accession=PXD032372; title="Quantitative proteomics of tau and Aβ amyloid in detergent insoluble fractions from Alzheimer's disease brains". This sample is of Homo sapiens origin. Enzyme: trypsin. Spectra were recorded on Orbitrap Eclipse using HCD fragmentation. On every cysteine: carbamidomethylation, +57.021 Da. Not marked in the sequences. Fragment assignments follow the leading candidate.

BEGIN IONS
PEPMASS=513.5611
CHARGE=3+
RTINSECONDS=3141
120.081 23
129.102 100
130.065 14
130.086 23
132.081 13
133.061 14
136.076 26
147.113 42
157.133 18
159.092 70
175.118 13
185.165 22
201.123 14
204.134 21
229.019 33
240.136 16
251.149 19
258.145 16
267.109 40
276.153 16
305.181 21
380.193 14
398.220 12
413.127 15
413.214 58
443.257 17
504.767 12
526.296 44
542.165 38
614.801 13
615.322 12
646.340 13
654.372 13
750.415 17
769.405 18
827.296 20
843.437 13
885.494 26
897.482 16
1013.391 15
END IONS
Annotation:
  129.102 y1-H2O
  159.092 immonium W
  413.214 y3
  526.296 y4
  147.113 y1
  542.165 b4
  130.086 y1-NH3
  827.296 b7
  769.405 y6
  258.145 y2-H2O
  276.153 y2
  413.127 b3
  1013.391 b8
  380.193 HEL internal
Top candidate: DCHELDGWIHEK
ID confidence: 99%
Could also be: none close
Mods: only the fixed ones; Chemical formula: C66H95N19O22S; Monoisotopic mass: 1537.6620 Da; Precursor error: -0.3 ppm; Intensity explained: 51%; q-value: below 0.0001; Protein match: Spectrin beta chain, non-erythrocytic 4 (SPTBN4, Q9H254); Species: Homo sapiens; Observed mass: 1537.661 Da; Residues the ladder does not order: D1-H3, L5-D6